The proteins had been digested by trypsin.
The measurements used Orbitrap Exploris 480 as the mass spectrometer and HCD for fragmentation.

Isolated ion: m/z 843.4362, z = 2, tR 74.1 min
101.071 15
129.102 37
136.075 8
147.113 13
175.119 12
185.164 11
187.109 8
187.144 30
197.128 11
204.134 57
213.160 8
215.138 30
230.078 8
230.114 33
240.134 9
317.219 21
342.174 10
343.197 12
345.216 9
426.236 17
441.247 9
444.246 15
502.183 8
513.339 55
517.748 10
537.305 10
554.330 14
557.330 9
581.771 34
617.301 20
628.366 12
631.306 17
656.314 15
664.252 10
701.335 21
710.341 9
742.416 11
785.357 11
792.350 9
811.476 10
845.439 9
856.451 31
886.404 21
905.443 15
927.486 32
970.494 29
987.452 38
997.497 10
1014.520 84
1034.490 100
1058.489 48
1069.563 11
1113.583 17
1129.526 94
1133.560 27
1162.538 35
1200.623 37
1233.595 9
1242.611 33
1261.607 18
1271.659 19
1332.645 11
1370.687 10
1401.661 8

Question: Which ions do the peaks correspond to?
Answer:
| m/z | ion |
|---|---|
| 175.119 | y1 +R |
| 656.314 | y5 |
| 785.357 | y6 +E |
| 886.404 | y7 +T |
| 987.452 | y8 +T |
| 1058.489 | y9 +A |
| 1129.526 | y10 +A |
| 1242.611 | y11 +I |
| 215.138 | b2 +TL |
| 444.246 | b4 +TQ |
| 557.330 | b5 +I |
| 628.366 | b6 +A |
| 197.128 | b2-H2O |
| 426.236 | b4-H2O |
| 187.144 | a2 |
| 343.197 | internal LTQ |
| 101.071 | imm Q |
| 136.075 | imm Y |

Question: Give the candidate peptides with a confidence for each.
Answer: {"TLTQIAATTEGNYFR": "90%"}

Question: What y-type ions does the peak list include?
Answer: y1, y5, y6, y7, y8, y9, y10 and y11.

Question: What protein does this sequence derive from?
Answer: VWA domain-containing protein (DW712_12760, A0A139KQK1, Bacteroides intestinalis), residues 253 to 267 (shared; other genes: 1).

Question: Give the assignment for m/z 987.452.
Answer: At m/z 987.452: y8, corresponding to the last 8 residues (TTEGNYFR), charge 1+.

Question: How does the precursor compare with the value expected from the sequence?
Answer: Calc. m/z 843.4283, error +9.4 ppm.